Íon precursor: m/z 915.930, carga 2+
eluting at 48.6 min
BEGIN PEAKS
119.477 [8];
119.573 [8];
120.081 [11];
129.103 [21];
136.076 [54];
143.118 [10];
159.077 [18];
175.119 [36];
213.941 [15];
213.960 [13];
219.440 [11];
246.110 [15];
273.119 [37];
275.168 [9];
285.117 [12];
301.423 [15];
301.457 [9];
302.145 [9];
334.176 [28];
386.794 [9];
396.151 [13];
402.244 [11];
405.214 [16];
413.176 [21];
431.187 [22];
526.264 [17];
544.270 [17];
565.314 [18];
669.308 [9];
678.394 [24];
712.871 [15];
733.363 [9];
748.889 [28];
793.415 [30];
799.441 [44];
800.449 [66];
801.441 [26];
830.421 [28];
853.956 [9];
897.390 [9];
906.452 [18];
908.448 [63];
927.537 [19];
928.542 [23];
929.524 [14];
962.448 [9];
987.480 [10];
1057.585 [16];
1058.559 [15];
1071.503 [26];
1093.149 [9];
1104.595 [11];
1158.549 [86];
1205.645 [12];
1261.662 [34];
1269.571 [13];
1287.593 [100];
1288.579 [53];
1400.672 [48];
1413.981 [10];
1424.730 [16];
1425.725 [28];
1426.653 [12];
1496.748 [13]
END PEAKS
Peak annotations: 136.076 is immonium Y; 159.077 is b2; 175.119 is y1; 246.110 is b3; 273.119 is int(SGQ); 285.117 is b4-H2O; 402.244 is y3; 405.214 is int(IYQ); 413.176 is b5-H2O; 431.187 is b5; 526.264 is b6-H2O; 544.270 is b6; 565.314 is y4; 678.394 is y5; 793.415 is y6; 908.448 is y7; 1071.503 is y8; 1158.549 is y9; 1269.571 is y10-H2O; 1287.593 is y10; 1400.672 is y11
Sequence: SASGQIESYN(deam)DIYQVR - 99%
Modifications: deamidation on N10
Calculated mass: 1829.8432 Da
Cleavages seen: 12 of 15
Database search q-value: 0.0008
Precursor neutral mass: 1829.845 Da
Order taken from the database: S1-A2, G4-Q5, Q14-V15

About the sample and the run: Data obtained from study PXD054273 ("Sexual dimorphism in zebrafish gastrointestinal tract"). The specimen is from Danio rerio. Conditions of this sample: material: gastrointestinal tract. The proteins had been digested by trypsin. Fragmentation by HCD; spectra measured on Q Exactive HF.